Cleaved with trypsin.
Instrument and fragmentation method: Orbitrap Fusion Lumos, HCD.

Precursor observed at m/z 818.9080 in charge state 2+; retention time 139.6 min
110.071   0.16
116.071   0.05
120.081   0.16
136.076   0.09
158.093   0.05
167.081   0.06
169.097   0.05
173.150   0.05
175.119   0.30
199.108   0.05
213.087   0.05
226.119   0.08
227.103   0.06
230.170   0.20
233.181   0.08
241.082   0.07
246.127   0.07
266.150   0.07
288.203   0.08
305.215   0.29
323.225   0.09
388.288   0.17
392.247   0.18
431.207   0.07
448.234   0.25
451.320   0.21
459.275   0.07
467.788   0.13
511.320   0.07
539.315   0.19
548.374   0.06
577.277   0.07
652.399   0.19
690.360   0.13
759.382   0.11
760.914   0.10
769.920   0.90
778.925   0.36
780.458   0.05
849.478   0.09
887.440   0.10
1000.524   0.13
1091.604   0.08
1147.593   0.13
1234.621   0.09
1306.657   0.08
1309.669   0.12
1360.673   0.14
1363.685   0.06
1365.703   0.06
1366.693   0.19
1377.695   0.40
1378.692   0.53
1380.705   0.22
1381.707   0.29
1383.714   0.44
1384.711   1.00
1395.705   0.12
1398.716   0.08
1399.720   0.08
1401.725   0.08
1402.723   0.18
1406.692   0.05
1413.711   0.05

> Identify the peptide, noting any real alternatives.
(+304.21)-SFLQS(+79.97)LEC(+57.02)LR
Estimated confidence: near certain, 99%
Alternative assignments: none close

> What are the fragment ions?
120.081 is immonium F | 158.093 is y1-NH3 | 175.119 is y1 | 288.203 is y2 | 305.215 is tag ion | 392.247 is b1 | 431.207 is y3-NH3 | 448.234 is y3 | 511.320 is a2 | 539.315 is b2 | 577.277 is y4 | 652.399 is b3 | 690.360 is y5 | 759.382 is y6-H3PO4 | 769.920 is parent-H3PO4^2 | 780.458 is b4 | 849.478 is b5-H3PO4 | 887.440 is y7-H3PO4 | 1000.524 is y8-H3PO4 | 1091.604 is b7-H3PO4 | 1147.593 is y9-H3PO4

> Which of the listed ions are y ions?
y1, y2, y3, y4 and y5.

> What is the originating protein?
Uncharacterized protein C11orf96 (C11orf96, Q7Z7L8), residues 82 to 91.

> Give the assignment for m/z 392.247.
The peak at m/z 392.247 is the ion b1, which here means the first residue (S), charge 1+.

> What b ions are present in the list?
b1, b2, b3 and b4.